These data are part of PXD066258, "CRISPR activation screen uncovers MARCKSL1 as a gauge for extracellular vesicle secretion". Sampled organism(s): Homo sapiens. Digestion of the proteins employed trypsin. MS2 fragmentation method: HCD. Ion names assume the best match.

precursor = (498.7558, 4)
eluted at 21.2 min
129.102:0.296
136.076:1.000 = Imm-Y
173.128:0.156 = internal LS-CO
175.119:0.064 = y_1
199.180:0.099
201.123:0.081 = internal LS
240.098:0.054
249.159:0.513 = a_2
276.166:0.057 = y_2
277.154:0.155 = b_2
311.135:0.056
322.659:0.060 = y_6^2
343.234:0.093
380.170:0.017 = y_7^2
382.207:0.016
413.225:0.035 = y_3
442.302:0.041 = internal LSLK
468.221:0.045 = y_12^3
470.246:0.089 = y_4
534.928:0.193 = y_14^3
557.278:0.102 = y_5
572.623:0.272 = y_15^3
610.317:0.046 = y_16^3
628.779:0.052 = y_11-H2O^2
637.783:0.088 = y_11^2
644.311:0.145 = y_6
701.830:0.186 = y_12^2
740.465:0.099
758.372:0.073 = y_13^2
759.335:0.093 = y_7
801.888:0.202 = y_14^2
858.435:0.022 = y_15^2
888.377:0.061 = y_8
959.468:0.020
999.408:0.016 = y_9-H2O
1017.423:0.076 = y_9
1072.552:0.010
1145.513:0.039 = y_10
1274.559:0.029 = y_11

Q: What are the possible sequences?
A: {"YLLSLKEKEEDSSGHTR": "99%"}

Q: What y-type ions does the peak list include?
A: y1, y2, y3, y4, y5, y6, y7, y8, y9, y10, y11, y12, y13, y14, y15 and y16.